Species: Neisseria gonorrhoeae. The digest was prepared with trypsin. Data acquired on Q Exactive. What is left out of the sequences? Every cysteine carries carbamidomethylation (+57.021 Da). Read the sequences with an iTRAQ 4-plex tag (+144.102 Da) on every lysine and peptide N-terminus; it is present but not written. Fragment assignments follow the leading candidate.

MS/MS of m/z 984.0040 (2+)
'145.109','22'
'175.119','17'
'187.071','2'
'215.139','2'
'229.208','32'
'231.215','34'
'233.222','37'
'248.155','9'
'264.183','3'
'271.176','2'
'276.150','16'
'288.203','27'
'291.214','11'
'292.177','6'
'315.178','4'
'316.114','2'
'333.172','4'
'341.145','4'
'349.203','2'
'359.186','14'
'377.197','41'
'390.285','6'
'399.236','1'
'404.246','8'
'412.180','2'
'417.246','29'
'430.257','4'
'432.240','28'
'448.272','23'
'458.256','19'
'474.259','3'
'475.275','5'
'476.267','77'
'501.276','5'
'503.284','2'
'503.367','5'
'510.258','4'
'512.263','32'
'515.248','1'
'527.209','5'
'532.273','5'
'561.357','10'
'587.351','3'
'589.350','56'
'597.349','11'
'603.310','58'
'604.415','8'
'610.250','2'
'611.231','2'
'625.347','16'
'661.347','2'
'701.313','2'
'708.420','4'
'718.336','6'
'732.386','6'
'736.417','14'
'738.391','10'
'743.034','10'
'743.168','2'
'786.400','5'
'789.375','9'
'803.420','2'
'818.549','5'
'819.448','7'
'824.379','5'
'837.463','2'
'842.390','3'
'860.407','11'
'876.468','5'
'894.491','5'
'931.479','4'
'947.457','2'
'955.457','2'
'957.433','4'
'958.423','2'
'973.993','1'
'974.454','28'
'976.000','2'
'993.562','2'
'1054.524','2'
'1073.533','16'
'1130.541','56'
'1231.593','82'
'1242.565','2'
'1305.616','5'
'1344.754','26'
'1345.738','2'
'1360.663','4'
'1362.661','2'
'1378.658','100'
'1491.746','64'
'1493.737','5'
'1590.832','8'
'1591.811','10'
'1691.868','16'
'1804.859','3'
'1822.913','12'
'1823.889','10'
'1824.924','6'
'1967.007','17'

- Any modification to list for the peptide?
  Nope.

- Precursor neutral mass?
  That works out to 1965.993 Da: (m/z − 1.00728) × 2.

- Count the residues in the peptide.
  Number of residues: 17.

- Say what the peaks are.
  y1 175.119, y2 288.203, y3 417.246, y4 532.273, y5 603.310, y6 718.336, y7 789.375, y8 860.407, y9 974.454, y11 1130.541, y12 1231.593, y13 1378.658, y14 1491.746, y16 1691.868, b1 276.150, b2 377.197, b3 476.267, b4 589.350, b5 736.417, b6 837.463, b7 894.491, b8 993.562, y2-17 271.176, y3-18 399.236, y4-17 515.248, y6-17 701.313, y9-17 957.433, b2-18 359.186, b3-18 458.256, b6-18 819.448, a1 248.155, a2 349.203, a3 448.272, a4 561.357, a5 708.420, parent 1967.007, internal-AD 187.071, internal-ADE 316.114, tag ion 145.109

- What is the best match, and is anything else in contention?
  1. MTVLFTGVNAADADEIR [0.99]